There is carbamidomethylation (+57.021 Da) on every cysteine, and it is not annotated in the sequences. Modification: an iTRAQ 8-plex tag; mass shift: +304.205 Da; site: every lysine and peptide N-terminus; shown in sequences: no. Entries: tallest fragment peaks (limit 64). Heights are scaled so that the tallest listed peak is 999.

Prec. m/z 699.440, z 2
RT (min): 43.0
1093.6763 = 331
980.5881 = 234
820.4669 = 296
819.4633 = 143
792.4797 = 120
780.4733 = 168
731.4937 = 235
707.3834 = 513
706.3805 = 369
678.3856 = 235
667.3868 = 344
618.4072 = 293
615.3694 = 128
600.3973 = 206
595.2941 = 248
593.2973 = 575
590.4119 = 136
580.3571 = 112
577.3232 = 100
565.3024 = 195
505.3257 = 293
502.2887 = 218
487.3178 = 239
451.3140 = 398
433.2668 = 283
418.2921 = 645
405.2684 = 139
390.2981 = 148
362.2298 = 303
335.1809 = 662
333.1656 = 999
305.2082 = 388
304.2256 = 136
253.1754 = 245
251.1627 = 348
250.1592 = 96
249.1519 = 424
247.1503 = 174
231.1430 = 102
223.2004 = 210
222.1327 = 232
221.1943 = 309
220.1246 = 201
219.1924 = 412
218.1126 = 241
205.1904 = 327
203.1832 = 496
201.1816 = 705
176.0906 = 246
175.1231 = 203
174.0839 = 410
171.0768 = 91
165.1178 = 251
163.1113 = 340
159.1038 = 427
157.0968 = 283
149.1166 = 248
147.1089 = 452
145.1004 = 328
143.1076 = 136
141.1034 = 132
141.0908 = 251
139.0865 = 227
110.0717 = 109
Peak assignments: tag ion (305.2082), a1+ (390.2981), b1+ (418.2921), y1+ (451.3140), b2-H2O+ (487.3178), b2+ (505.3257), y2+ (580.3571), a3+ (590.4119), b3-H2O+ (600.3973), b3+ (618.4072), y3+ (667.3868), b4+ (731.4937), y4+ (780.4733), y6+ (980.5881)
Top candidate: ISLISEK (confidence 0.65) or ISLLSEK (confidence 0.35)
Precursor neutral mass: 1396.865 Da

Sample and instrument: Derived from Capra hircus. Sample details: strain: Anhui white goat; material: ovary; itraq mix: prepubertal and pubertal ovaries. The protease here was trypsin. Measured on Q Exactive HF.